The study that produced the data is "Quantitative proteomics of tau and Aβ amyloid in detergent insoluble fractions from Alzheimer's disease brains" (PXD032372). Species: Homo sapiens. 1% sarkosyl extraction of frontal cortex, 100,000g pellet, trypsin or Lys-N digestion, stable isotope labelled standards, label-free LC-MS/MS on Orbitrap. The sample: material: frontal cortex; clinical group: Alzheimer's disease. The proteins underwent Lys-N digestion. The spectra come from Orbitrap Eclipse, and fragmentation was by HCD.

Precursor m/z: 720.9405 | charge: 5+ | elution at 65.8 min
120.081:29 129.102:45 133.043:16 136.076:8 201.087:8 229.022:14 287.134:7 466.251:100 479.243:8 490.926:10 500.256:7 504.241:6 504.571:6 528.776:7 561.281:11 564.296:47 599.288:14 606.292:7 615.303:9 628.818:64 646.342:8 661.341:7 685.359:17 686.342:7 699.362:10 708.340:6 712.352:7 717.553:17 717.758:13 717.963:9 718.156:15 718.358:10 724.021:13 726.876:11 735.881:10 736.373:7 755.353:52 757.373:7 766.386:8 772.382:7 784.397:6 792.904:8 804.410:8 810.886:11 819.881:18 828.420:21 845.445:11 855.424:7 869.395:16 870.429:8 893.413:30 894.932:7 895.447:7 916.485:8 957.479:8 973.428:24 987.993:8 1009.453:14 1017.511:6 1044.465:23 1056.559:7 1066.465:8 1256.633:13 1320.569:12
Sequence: KAYHEQLSVAEITNAC(cam)FEPANQMVKC(cam)DPRHG, 0.99
Elemental formula: C153H238N46O49S3 | Calculated mass: 3599.6708 Da | Share of listed intensity explained: 59% | Bond coverage: 15 of 30
Peak assignments: immonium F 120.081, immonium C(cam) 133.043, immonium Y 136.076, AE internal 201.087, TNA internal 287.134, y4 466.251, b8++ 479.243, b13+++ 490.926, b4 500.256, b9++ 528.776, b10++ 564.296, b11++ 628.818, b12++ 685.359, b13-H2O++ 726.876, b13++ 735.881, y13++ 755.353, b6 757.373, b14-NH3++ 784.397, b14++ 792.904, y14++ 819.881, b15++ 828.420, y7 869.395, y15++ 893.413, b8 957.479, y16++ 973.428, b9 1056.559, b11 1256.633